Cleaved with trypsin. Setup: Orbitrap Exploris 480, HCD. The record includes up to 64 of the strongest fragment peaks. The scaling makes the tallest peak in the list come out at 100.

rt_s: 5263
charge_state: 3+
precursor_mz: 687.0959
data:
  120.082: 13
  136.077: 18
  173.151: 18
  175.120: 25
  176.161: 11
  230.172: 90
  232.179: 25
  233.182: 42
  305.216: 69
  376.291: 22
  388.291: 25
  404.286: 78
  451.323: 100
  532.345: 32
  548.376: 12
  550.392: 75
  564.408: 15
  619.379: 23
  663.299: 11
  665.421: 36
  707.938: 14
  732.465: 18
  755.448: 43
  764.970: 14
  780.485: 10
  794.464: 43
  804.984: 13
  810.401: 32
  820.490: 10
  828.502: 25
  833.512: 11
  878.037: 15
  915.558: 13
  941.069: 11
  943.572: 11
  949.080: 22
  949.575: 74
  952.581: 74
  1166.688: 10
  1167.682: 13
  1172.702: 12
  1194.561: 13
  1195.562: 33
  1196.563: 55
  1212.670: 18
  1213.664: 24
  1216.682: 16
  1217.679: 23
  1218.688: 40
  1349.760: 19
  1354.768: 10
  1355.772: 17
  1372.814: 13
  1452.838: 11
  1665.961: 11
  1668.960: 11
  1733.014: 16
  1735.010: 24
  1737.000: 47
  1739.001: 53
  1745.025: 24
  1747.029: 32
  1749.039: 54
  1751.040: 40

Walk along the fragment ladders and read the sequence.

The precursor at m/z 687.0959 with charge 3+ has a neutral mass of 2058.266 Da.

y series | from C-terminus | start H2O + H+ (19.018):
y1 451.323: +432.305 = K(+304.21)
y2 550.392: +99.069 = V
y3 665.421: +115.029 = D
y4 794.464: +129.043 = E
What is left from the last y ion to MH+: 1264.81 = a gap that this step does not resolve

b-ion ladder, read starting at the N-terminus, from a single proton (1.007):
b1 404.286: +403.279 = V with the terminal +304.21
b2 532.345: +128.059 = Q
b3 619.379: +87.034 = S
b4 732.465: +113.086 = L/I
b5 833.512: +101.047 = T

Given the precursor mass, the b ion at 833.512 and the y ion at 794.464 break bonds that are 432.30 apart: K(+304.21)

[TMTpro]-VQSLTK[TMTpro]EDVK[TMTpro] is the matched peptide, and its calculated mass is 2058.251 Da. Telling L from I takes more than these masses.

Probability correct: 99%
Peak identities: 451.323 (y1+); 550.392 (y2+); 665.421 (y3+); 794.464 (y4+); 828.502 (y9++); 404.286 (b1+); 532.345 (b2+); 619.379 (b3+); 732.465 (b4+); 833.512 (b5+); 755.448 (b8++); 804.984 (b9++); 376.291 (a1+); 305.216 (cleaved tag)